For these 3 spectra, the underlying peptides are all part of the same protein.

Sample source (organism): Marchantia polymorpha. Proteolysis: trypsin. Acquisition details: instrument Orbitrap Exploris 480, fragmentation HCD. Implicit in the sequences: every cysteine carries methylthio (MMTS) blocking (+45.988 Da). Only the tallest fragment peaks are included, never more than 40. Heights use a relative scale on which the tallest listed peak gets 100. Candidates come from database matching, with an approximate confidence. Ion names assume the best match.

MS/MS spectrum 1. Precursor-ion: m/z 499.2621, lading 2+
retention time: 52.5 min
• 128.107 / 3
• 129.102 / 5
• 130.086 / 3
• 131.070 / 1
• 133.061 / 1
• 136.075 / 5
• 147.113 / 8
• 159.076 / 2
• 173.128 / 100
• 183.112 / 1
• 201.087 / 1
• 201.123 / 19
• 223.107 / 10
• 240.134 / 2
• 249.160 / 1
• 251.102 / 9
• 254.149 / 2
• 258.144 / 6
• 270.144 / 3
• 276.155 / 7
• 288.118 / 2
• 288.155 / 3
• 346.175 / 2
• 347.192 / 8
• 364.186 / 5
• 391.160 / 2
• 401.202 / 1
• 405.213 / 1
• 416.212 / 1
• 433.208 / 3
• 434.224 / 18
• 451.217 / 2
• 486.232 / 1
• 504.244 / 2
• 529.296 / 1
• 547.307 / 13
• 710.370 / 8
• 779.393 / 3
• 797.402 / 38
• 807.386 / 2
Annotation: y1 = 147.113, y2 = 276.155, y3 = 347.192, y4 = 434.224, y5 = 547.307, y6 = 710.370, y7 = 797.402, b2 = 201.123, b3 = 288.155, b4 = 451.217, y1-H2O = 129.102, y1-NH3 = 130.086, y2-H2O = 258.144, y4-H2O = 416.212, y5-H2O = 529.296, y7-H2O = 779.393, b2-H2O = 183.112, b3-H2O = 270.144, b4-H2O = 433.208, a2 = 173.128, int. SA = 159.076, int. AE = 201.087, int. SY-CO = 223.107, int. SY = 251.102, int. SAE = 288.118, int. LSY-H2O = 346.175, int. LSY = 364.186, int. LSAE = 401.202, imm. Y = 136.075
Ranking:
1. SLSYLSAEK (high, 99%)

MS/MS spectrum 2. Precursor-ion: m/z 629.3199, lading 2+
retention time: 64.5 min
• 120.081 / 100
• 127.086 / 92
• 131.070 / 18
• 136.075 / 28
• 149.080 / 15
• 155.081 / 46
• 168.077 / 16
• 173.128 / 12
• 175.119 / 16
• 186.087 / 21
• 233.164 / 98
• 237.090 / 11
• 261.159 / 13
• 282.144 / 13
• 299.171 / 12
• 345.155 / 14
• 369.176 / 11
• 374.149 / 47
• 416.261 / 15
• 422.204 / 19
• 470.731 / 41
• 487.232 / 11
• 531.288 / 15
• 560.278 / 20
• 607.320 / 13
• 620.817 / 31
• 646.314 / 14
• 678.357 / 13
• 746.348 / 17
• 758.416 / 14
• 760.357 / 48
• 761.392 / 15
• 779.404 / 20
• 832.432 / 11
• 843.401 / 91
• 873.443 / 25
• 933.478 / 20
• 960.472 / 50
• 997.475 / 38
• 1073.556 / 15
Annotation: y2 = 237.090, y3 = 374.149, y4 = 487.232, y7 = 746.348, y8 = 843.401, y8^2+ = 422.204, y9^2+ = 470.731, y10 = 997.475, b2 = 261.159, y8-CH4SO = 779.404, y10-CH4SO = 933.478, a2 = 233.164, int. GP-CO = 127.086, int. GP = 155.081, int. PPS = 282.144, int. PSTAIH = 607.320, imm. F = 120.081
Ranking:
1. FIGPPSTAIHAM(ox) (high, 98%)

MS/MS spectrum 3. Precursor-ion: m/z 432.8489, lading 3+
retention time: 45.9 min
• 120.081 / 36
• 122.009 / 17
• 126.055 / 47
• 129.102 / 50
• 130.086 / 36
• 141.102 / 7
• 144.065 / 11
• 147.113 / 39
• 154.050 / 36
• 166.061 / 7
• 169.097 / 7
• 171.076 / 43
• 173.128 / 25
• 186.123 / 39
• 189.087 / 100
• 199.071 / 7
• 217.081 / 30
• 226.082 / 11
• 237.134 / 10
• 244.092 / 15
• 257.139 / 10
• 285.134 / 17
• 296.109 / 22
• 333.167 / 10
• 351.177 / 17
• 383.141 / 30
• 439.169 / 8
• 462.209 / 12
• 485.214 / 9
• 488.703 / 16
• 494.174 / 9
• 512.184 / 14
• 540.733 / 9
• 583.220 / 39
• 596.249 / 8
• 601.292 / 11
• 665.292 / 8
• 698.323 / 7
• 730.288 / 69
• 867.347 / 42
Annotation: y1 = 147.113, y2 = 296.109, y3 = 383.141, y4 = 512.184, y5 = 583.220, y6 = 730.288, y7 = 867.347, y9^2+ = 540.733, b2 = 217.081, y1-H2O = 129.102, y1-NH3 = 130.086, y4-H2O = 494.174, y10-H2O^2+ = 596.249, b2-H2O = 199.071, a2 = 189.087, int. EN-H2O = 226.082, int. VH = 237.134, int. EN = 244.092, int. HF-CO = 257.139, int. HF = 285.134, int. NVH = 351.177, int. HFAE = 485.214, imm. F = 120.081
Ranking:
1. SENVHFAESCK (high, 99%)

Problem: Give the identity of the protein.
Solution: Methylcrotonoyl-CoA carboxylase subunit alpha, mitochondrial (AXG93_3437s1140, A0A176W0T2).

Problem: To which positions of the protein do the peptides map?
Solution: SLSYLSAEK (132-140), SENVHFAESCK (161-171), FIGPPSTAIHAM (177-188).

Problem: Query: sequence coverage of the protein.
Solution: Out of 803 residues, 32; that is 4%.